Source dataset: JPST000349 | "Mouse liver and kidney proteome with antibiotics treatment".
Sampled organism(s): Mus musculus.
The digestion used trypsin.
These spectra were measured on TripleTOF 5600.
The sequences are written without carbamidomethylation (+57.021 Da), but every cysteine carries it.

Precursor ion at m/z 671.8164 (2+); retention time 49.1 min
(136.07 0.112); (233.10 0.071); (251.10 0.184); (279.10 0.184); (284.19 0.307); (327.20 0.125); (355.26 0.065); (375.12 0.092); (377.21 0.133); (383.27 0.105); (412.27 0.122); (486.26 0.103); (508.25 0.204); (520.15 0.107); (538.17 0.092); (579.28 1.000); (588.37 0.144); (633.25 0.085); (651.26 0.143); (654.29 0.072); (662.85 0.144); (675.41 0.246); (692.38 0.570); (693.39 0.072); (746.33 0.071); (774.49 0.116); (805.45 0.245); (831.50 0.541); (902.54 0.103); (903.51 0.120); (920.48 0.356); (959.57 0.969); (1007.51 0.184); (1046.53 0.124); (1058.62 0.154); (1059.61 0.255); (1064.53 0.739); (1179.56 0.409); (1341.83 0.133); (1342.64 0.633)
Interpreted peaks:
579.28: y5
1064.53: y10
692.38: y6
1179.56: y11
920.48: y8
805.45: y7
508.25: y4
251.10: a2
279.10: b2
1007.51: y9
651.26: b6
377.21: y3
1046.53: y10-H2O
136.07: immonium Y
520.15: b5-H2O
538.17: b5
633.25: b6-H2O
746.33: b7-H2O
Potential peptides:
1. YDGSDLIAMTTR [very strong]
Molecular formula: C56H91N15O21S; Theoretical neutral mass: 1341.6235 Da; Precursor error: -3.9 ppm; Explained intensity: 51%; Cleavages seen: 9 of 11; Protein's organism: Mus musculus; Order taken from the database: T10-R12